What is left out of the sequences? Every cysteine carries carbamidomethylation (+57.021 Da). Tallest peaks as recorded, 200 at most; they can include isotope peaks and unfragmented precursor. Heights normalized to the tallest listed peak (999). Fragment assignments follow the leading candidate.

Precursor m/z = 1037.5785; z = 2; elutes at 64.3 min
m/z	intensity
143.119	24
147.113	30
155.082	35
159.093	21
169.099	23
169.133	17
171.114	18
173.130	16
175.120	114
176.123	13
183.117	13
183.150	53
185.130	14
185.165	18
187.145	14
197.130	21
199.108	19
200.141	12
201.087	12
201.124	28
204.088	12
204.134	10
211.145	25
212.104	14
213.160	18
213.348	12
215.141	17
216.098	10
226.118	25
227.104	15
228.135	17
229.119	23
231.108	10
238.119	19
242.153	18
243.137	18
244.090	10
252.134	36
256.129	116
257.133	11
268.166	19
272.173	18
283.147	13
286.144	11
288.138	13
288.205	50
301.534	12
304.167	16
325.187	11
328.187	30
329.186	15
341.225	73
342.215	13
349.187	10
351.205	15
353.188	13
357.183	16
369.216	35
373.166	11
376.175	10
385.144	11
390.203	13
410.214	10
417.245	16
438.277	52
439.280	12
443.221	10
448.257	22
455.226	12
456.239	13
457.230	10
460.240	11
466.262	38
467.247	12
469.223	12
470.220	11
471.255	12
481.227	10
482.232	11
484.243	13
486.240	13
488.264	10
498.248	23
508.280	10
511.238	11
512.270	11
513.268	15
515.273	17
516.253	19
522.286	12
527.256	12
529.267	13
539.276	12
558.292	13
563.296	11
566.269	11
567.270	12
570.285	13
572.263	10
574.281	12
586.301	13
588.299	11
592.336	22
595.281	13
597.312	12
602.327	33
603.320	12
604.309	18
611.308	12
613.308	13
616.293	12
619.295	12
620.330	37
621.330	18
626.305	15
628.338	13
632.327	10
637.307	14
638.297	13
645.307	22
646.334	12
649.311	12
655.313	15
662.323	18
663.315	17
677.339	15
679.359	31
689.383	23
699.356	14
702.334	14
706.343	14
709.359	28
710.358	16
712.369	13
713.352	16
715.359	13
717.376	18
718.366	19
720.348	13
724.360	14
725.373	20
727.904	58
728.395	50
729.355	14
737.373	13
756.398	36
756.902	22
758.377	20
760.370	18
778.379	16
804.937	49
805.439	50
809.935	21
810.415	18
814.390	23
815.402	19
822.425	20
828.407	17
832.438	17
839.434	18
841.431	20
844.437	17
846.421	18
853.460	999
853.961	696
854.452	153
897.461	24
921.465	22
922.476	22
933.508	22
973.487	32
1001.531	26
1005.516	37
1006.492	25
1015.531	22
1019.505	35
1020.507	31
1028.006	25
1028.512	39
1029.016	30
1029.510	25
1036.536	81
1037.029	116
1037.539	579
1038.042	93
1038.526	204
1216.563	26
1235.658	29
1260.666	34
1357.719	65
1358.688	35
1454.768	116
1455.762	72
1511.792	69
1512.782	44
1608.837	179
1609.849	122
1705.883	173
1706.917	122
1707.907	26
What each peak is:
m/z 853.460: y15²⁺
m/z 853.961: y15²⁺+i
m/z 1608.837: y14
m/z 1705.883: y15
m/z 1609.849: y14+i
m/z 1454.768: y12
m/z 256.129: b3
m/z 175.120: y1
m/z 1455.762: y12+i
m/z 1511.792: y13
m/z 1357.719: y11
m/z 727.904: y12²⁺
m/z 805.439: y14²⁺+i
m/z 288.205: y2
m/z 804.937: y14²⁺
m/z 466.262: b5
m/z 620.330: b7
m/z 756.398: y13²⁺
m/z 369.216: b4
m/z 1260.666: y10
m/z 602.327: b7-H2O
m/z 679.359: y11²⁺
m/z 709.359: y5
m/z 592.336: a7
m/z 448.257: b5-H2O
m/z 756.902: y13²⁺+i
m/z 822.425: y6
m/z 238.119: b3-H2O
m/z 621.330: b7+i
m/z 717.376: b8
m/z 844.437: y15-H2O²⁺
m/z 228.135: a3
m/z 710.358: y5+i
m/z 417.245: y3
m/z 351.205: b4-H2O
m/z 176.123: y1+i
m/z 257.133: b3+i
Potential peptides:
1. TGPLPPGPPPEIVIYQ(deam)ELR | 0.95
Chemical formula: C97H152N22O28
Calculated monoisotopic mass: 2073.1146 Da
Matched intensity: 45%
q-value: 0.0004
Protein match: Prostaglandin reductase 1 (PTGR1, Q14914)
Location: 248-266
Measured neutral mass: 2073.142 Da

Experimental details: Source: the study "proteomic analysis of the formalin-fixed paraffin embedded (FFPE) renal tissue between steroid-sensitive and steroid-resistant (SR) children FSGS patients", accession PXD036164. The sample comes from Homo sapiens. Recorded for this sample: material: kidney biopsy, formalin-fixed paraffin-embedded; clinical group: focal segmental glomerulosclerosis (children). The protein sample was treated with trypsin for digestion. How were the spectra acquired? On Q Exactive HF, using HCD.